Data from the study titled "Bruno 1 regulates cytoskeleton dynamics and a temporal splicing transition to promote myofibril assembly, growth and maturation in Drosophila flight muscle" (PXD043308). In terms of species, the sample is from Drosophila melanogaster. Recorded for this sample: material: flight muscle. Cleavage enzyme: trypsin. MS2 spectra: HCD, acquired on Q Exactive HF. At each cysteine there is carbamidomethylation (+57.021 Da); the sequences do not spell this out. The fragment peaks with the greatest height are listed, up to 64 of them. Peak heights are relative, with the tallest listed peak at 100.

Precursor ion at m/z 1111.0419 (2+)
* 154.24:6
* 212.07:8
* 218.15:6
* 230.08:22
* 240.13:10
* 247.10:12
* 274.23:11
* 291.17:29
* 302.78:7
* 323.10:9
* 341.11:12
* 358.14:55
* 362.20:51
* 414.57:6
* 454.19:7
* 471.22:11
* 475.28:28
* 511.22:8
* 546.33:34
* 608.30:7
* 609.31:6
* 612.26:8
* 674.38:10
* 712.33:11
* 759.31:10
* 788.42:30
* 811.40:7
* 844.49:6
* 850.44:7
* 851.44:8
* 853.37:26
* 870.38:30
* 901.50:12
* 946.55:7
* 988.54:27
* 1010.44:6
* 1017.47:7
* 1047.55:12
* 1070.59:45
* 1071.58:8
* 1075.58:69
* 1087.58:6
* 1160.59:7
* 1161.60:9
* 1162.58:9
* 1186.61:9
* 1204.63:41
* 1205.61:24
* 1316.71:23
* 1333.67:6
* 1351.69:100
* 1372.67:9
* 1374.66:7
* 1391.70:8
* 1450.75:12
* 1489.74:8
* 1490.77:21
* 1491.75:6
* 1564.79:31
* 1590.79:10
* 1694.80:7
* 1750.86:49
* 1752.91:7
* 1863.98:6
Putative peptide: DNQLGENVFESSLNQALAGSK
P(correct): 99%
Theoretical neutral mass: 2220.0659 Da | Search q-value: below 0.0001 | Source protein: Coatomer subunit beta (betaCOP, P45437) | Organism: Drosophila melanogaster | Order not shown by the fragments: D1-N2, G5-E6, G19-K21
Peak annotations: y3 291.17; y4 362.20; y5 475.28; y6 546.33; y7 674.38; y8 788.42; y9 901.50; y10 988.54; y11 1075.58; y12 1204.63; y13 1351.69; y14 1450.75; y15 1564.79; y17 1750.86; y18 1863.98; b2 230.08; b3 358.14; b4 471.22; b8 870.38; b9 1017.47; y12-H2O 1186.61; y13-H2O 1333.67; b2-H2O 212.07; b3-NH3 341.11; b4-NH3 454.19; b5-NH3 511.22; b8-NH3 853.37